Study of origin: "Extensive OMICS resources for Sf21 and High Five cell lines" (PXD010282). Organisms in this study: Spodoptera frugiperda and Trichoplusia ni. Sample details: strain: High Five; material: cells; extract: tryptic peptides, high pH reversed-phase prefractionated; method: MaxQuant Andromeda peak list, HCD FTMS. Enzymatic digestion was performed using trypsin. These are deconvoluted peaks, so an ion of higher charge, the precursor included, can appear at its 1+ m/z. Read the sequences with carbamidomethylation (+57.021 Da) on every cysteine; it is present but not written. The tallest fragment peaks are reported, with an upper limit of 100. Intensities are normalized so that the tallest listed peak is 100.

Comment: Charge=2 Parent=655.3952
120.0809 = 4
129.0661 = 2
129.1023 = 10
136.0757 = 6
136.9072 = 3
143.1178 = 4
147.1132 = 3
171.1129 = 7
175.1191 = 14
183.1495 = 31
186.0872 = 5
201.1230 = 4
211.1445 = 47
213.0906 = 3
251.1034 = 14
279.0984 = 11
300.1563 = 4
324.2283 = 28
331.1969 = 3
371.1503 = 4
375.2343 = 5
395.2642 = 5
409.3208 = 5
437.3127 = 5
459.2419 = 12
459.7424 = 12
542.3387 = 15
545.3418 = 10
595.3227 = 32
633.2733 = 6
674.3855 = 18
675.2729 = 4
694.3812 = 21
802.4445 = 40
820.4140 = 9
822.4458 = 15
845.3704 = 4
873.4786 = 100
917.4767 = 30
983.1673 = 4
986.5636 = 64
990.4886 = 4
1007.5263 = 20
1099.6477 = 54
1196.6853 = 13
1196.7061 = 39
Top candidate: LPLLAQESLVAR, probability 0.99
Chemical formula: C59H104N16O17
Share of listed intensity explained: 63%
Backbone bonds with an ion: 8 of 11
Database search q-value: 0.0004
Protein: Kelch-like protein diablo (LOC113506599, A0A7E5WYA2)
Residues: 249-260
Protein's organism: Trichoplusia ni
Measured neutral mass: 1308.776 Da
Labelled peaks: 143.1178 -> int. VA-CO, 171.1129 -> int. VA, 175.1191 -> y1, 183.1495 -> a2, 201.1230 -> int. SL, 211.1445 -> b2, 324.2283 -> b3, 395.2642 -> int. PLLA, 409.3208 -> a4, 437.3127 -> b4, 545.3418 -> y5, 674.3855 -> y6, 802.4445 -> y7, 873.4786 -> y8, 986.5636 -> y9, 1099.6477 -> y10, 1196.7061 -> y11